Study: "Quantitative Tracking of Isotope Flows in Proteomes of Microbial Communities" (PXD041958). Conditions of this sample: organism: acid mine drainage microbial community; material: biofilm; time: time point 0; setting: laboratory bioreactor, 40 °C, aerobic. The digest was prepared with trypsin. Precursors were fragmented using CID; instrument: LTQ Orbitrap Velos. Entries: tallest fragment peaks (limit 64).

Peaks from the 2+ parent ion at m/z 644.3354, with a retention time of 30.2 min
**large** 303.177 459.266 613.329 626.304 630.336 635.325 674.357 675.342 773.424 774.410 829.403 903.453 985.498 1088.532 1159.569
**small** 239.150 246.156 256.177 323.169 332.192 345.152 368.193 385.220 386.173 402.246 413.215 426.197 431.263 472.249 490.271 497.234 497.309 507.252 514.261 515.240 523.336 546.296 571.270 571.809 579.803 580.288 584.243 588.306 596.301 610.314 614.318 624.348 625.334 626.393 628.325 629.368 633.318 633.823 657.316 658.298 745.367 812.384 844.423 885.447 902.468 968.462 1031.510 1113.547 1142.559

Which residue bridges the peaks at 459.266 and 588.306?
Gap 129.040: glutamine (Q) with deamidation, residue mass 129.043.

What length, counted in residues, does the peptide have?
A total of 13 residues.

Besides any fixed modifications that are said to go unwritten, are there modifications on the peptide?
Yes, deamidation on Q8.

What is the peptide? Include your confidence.
KAGQEVSQ[+0.9840]GVGAR
How sure: 99%

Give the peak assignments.
246.156 y2; 303.177 y3; 402.246 y4; 459.266 y5; 588.306 y6; 675.342 y7; 774.410 y8; 903.453 y9; 1031.510 y10; 1088.532 y11; 1159.569 y12; 580.288 y12++; 385.220 b4; 514.261 b5; 613.329 b6; 829.403 b8; 985.498 b10; 1113.547 b12; 885.447 y9-H2O; 507.252 y10-H2O++; 239.150 b3-H2O; 368.193 b4-NH3; 497.234 b5-NH3; 596.301 b6-NH3; 812.384 b8-NH3; 968.462 b10-NH3; 635.325 parent-H2O++

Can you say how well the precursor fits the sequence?
Calculated m/z 644.3362 implies an error of -1.3 ppm.

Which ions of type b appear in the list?
b4, b5, b6, b8, b10 and b12.

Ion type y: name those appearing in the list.
y2, y3, y4, y5, y6, y7, y8, y9, y10, y11 and y12.